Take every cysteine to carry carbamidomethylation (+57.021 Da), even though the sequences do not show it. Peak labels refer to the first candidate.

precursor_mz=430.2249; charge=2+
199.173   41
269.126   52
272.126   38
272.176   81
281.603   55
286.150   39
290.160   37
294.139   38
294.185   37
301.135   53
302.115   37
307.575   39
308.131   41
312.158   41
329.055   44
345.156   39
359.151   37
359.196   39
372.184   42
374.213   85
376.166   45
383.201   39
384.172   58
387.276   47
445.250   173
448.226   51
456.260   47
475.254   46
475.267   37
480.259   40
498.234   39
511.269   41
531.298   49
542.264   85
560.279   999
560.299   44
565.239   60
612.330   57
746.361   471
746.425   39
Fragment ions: y3 +AQR 374.21; y4 +A 445.25; y5 +D 560.28; y6 +W 746.36; y2-NH3 286.15; y5-H2O 542.26; y5-NH3 2+ 272.13; a2 272.18; int. WD 302.12
Top candidate: LWDAAQR
Estimated probability: 99%
Modified residues: none
Calculated mass: 858.4348 Da
Precursor error: +0.5 ppm
Share of listed intensity explained: 59%
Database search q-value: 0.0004
Protein match: Dihydrodipicolinate synthase family protein (BruAb2_0795, Q577J6)
Position in protein: 221-227
Organism: Brucella abortus
Order taken from the database: A5-R7

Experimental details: The origin of the sample is Brucella abortus. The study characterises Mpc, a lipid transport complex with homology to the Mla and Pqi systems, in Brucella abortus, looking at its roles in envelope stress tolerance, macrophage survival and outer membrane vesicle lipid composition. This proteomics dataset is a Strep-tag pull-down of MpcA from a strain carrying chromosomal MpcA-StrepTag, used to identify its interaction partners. Sample details: material: cell lysate; extract: Strep-tag affinity pull-down of MpcA (MagStrep XT beads). Digest: trypsin. The measurements were made on timsTOF Pro.